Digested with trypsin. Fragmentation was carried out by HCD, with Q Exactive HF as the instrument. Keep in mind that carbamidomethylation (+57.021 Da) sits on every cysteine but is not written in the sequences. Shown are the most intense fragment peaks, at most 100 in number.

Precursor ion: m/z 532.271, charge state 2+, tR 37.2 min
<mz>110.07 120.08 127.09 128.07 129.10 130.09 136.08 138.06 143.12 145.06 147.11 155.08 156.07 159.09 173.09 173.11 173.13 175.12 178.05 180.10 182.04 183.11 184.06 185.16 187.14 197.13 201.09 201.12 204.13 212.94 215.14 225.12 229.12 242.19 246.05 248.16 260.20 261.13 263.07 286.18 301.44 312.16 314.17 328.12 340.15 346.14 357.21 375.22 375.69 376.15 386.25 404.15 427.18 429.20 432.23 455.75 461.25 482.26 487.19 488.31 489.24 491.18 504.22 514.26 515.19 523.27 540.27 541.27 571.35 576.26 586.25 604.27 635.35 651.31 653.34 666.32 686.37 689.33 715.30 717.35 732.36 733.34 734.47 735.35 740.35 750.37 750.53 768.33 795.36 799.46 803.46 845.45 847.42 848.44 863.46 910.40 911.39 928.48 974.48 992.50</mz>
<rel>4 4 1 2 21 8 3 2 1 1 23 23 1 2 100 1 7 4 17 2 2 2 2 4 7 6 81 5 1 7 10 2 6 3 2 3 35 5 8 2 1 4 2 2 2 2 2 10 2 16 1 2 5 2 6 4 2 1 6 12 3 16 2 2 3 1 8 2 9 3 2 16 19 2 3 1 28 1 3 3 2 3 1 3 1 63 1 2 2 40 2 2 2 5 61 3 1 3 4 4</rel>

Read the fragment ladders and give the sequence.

Taking the precursor at m/z 532.271 with its charge of 2+, we get a neutral mass of 1062.527 Da.

Stepping through the y ions from the C-terminus, beginning from water plus a proton (19.018):
y1 147.11: +128.09 = K
y2 260.20: +113.09 = L/I
y3 375.22: +115.02 = D
y4 488.31: +113.09 = L/I
y5 635.35: +147.04 = M(+15.99)
y6 750.37: +115.02 = D
y7 863.46: +113.09 = L/I
y8 992.50: +129.04 = E
Delta (MH+ - last y): 71.03 = A

b ladder from the N-terminus, baseline proton = 1.007:
b2 201.09: +200.08 = a gap that could be A + E
b3 314.17: +113.08 = L/I
b4 429.20: +115.03 = D

The matching peptide is AEIDM[+15.9949]LDIK; 1062.527 Da is its calculated mass. The ladders do not distinguish L from I.

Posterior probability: 99%
Ions assigned:
173.09 → a2
201.09 → b2
750.37 → y6
863.46 → y7
799.46 → y7-CH4SO
260.20 → y2
686.37 → y6-CH4SO
147.11 → y1
129.10 → y1-H2O
635.35 → y5
491.18 → internal-DM[+15.9949]LD
376.15 → internal-IDM[+15.9949]
488.31 → y4
375.22 → y3
571.35 → y5-CH4SO
130.09 → y1-NH3
263.07 → internal-DM[+15.9949]
432.23 → y7²⁺
229.12 → internal-ID
201.12 → internal-ID-CO
261.13 → internal-M[+15.9949]L
992.50 → y8
974.48 → y8-H2O
489.24 → internal-IDM[+15.9949]L
242.19 → y2-H2O
733.34 → y6-NH3
314.17 → b3
375.69 → y6²⁺
732.36 → y6-H2O
845.45 → y7-H2O
357.21 → y3-H2O
429.20 → b4
286.18 → a3
523.27 → precursor-H2O²⁺
740.35 → b7-CH4SO